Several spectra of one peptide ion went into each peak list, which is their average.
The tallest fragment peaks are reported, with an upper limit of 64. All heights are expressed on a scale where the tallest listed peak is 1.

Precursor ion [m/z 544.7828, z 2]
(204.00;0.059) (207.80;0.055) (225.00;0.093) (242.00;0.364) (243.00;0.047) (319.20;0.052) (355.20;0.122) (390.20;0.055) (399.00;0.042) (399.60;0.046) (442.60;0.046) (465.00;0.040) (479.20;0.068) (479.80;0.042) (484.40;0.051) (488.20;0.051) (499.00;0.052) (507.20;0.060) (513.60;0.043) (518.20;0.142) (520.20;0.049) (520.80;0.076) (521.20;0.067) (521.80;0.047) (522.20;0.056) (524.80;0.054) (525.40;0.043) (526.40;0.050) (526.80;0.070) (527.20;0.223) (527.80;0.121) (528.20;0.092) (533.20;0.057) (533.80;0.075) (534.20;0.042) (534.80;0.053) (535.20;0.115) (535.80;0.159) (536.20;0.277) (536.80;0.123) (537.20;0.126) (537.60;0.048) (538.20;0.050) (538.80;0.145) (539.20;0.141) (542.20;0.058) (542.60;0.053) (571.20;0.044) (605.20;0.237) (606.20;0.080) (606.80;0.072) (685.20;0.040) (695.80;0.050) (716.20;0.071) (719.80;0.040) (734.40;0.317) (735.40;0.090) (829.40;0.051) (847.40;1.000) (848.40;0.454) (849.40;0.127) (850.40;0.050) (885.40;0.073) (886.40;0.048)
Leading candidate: LQLESGAADGK
Match probability: 0.99
Mods: none; Backbone bonds with an ion: 7 of 10
Ion assignments: 319.20 (y3 +DGK); 390.20 (y4 +A); 518.20 (y6 +GA); 605.20 (y7 +S); 734.40 (y8 +E); 847.40 (y9 +L); 242.00 (b2 +LQ); 355.20 (b3 +L); 571.20 (b5 +ES); 885.40 (b9); 716.20 (y8-H2O); 829.40 (y9-H2O); 225.00 (b2-NH3); 535.80 (precursor-H2O²⁺); 606.20 (y7+i); 735.40 (y8+i); 848.40 (y9+i); 886.40 (b9+i)

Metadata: The biological material was derived from Danio rerio. Fragmentation type: CID. MS2 resolution: low (0.5 m/z tolerance).